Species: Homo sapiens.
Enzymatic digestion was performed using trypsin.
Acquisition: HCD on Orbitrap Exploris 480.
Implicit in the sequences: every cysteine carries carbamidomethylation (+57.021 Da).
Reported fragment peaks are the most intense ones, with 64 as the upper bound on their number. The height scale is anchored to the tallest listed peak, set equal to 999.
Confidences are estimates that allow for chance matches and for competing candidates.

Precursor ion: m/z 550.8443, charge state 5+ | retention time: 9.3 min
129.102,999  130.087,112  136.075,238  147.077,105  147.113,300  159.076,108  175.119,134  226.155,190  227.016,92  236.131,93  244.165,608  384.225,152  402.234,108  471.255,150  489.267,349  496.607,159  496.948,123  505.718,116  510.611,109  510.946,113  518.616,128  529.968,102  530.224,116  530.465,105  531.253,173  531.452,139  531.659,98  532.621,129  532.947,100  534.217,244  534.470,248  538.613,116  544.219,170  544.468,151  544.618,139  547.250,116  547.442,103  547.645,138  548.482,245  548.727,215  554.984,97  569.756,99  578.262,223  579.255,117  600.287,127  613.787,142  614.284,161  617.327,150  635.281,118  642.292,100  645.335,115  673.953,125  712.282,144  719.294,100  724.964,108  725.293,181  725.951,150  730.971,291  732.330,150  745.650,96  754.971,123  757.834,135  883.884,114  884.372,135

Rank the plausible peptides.
1. QRNNENRENASSNHDHDDGASGTPK: 0.99

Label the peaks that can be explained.
129.102 (y1-18), 130.087 (y1-17), 147.113 (y1), 226.155 (y2-18), 236.131 (y5-18(2+)), 244.165 (y2), 384.225 (y4-18), 402.234 (y4), 471.255 (y5-18), 489.267 (y5), 547.250 (precursor-18(5+)), 547.442 (precursor-17(5+)), 547.645 (precursor-17(5+) 13C), 569.756 (b9-17(2+)), 578.262 (b9(2+)), 600.287 (y7-17), 613.787 (b10(2+)), 614.284 (b10(2+) 13C), 617.327 (y7), 635.281 (b16(3+)), 642.292 (b5), 719.294 (y14(2+)), 730.971 (b19(3+)), 757.834 (b13(2+)), 883.884 (b15(2+))

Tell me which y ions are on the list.
y1, y2, y4, y5, y7 and y14.

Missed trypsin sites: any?
The chain stayed uncut after R2 and R7, which makes 2.